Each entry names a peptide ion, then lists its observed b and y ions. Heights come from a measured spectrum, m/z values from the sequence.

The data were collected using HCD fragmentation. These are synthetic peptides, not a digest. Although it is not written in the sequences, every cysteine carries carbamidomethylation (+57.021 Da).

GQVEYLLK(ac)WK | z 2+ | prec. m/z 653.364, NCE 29
147.113	70	y1
186.087	999	b2
285.156	230	b3
333.192	200	y2
414.198	70	b4
446.768	10	y6++
503.298	320	y3
560.824	20	y8++
577.262	20	b5
616.382	320	y4
690.346	30	b6
729.466	280	y5
803.430	20	b7
892.529	559	y6
973.535	20	b8
1021.572	639	y7
1120.640	500	y8

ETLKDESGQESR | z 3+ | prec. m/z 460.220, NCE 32
175.119	250	y1
231.098	40	b2
260.130	40	y4++
262.151	789	y2
332.156	10	y6++
391.194	999	y3
518.239	200	y9++
519.252	400	y4
559.254	360	b10++
574.781	60	y10++
576.274	539	y5
587.304	20	b5
625.305	20	y11++
663.306	200	y6
716.346	20	b6
792.348	60	y7
907.375	190	y8
1035.470	20	y9

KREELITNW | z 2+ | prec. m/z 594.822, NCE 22
205.097	428	y1
319.140	571	y2
420.188	428	y3
492.777	999	b8++
656.373	143	b5
769.457	999	b6
870.504	571	b7
984.547	428	b8

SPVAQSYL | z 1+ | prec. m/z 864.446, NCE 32
132.102	20	y1
185.092	380	b2
284.160	959	b3
295.165	170	y2
355.198	999	b4
382.197	110	y3
483.256	639	b5
510.256	90	y4
570.288	340	b6
581.293	60	y5
733.352	90	b7
777.414	50	y7

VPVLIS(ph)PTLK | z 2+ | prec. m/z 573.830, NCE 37
147.113	430	y1
197.128	999	b2
260.197	200	y2
296.197	120	b3
361.245	40	y3
409.281	60	b4
458.297	559	y4
524.296	160	y9++
625.296	120	y5
738.380	80	y6
851.464	420	y7

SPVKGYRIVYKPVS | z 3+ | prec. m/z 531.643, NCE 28
106.050	50	y1
185.092	500	b2
284.160	350	b3
302.171	500	y3
394.724	150	b7++
412.255	100	b4
481.295	150	y8++
500.801	100	b9++
562.827	50	y9++
582.332	250	b10++
591.338	999	y10++
593.329	50	y5
646.380	799	b11++
655.385	999	y11++
704.919	649	y12++
744.440	50	b13++
753.446	50	y13++

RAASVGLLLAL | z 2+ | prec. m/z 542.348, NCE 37
132.102	140	y1
203.139	210	y2
271.656	20	b6++
316.223	10	y3
328.198	70	b7++
384.740	40	b8++
485.283	20	b5
542.305	280	b6
655.389	839	b7
768.473	999	b8
881.557	180	b9
952.594	50	b10

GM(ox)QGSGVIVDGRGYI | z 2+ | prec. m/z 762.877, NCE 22
205.064	250	b2
295.165	40	y2
333.123	230	b3
352.187	40	y3
390.144	140	b4
477.176	170	b5
508.288	40	y4
534.198	70	b6
565.309	380	y5
587.288	50	b12++
615.798	40	b13++
633.266	410	b7
660.849	689	y13++
680.336	809	y6
697.330	509	b14++
734.367	70	y14++
746.350	360	b8
779.405	869	y7
845.419	290	b9
892.489	999	y8
960.445	120	b10
991.557	170	y9
1048.579	430	y10
1135.611	200	y11
1173.568	40	b12
1192.632	350	y12
1230.590	20	b13
1320.691	190	y13

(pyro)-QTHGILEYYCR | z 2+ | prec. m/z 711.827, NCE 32
175.119	130	y1
335.150	70	y2
350.146	519	b3
407.167	899	b4
498.213	140	y3
520.251	470	b5
605.787	280	y9++
633.336	150	b6
661.276	370	y4
762.378	140	b7
790.319	460	y5
903.403	999	y6
925.441	60	b8
1016.487	270	y7
1073.508	769	y8